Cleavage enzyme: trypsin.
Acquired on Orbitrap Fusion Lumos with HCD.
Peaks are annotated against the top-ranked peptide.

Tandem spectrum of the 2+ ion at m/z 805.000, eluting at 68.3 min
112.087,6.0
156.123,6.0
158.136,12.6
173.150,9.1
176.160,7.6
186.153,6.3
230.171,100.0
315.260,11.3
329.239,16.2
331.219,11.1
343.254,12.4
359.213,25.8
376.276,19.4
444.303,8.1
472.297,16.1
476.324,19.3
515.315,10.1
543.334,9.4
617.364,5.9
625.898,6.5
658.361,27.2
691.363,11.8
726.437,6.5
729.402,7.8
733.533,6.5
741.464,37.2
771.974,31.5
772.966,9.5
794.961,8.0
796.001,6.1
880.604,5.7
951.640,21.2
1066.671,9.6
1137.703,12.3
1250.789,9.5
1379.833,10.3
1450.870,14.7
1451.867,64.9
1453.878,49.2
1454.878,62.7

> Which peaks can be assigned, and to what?
376.276	y1
733.533	y2
880.604	y3
951.640	y4
476.324	y4^2+
1066.671	y5
1137.703	y6
1250.789	y7
625.898	y7^2+
359.213	b1
472.297	b2
543.334	b3
658.361	b4
729.402	b5
617.364	b7^2+
331.219	a1
444.303	a2
796.001	p-H2O^2+
230.171	whole tag

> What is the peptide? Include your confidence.
[+229.1629]-ELADAFK[+229.1629]K[+229.1629]
Reliability: confident, 99%

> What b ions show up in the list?
b1, b2, b3, b4, b5 and b7.

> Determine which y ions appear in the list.
y1, y2, y3, y4, y5, y6 and y7.

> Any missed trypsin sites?
1: after K7.